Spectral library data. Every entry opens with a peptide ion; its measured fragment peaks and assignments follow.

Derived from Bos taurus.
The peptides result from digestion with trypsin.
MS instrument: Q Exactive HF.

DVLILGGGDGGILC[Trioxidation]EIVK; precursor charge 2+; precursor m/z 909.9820
(129.10,93) y1-H2O
(130.09,137) y1-NH3
(132.74,25)
(135.64,26)
(136.08,64)
(147.11,295) y1
(175.12,52)
(183.15,36)
(187.11,125) a2
(194.78,29)
(199.18,82) LI-CO internal
(201.12,45)
(213.16,47) VL internal
(215.10,493) b2
(215.14,29)
(227.17,81) LI internal
(246.18,340) y2
(283.17,35)
(300.19,34) a3
(303.57,65)
(328.19,1000) b3
(342.20,65) EIV internal
(359.27,246) y3
(380.50,28)
(394.13,46)
(413.28,32) a4
(441.27,303) b4
(470.30,34) y4-H2O
(488.31,159) y4
(493.20,64) C[Trioxidation]EIV internal
(496.21,45)
(514.23,34)
(609.30,60)
(621.26,29)
(627.31,74)
(639.30,247) y5
(702.85,27)
(722.38,53)
(740.39,72)
(752.39,114) y6
(803.39,28)
(825.38,46)
(826.35,44)
(850.33,34)
(907.34,64)
(938.46,66)
(954.48,31) b11
(979.50,34) y9
(1020.43,115)
(1198.55,32)
(1265.58,44)
ID confidence: highly likely, 90%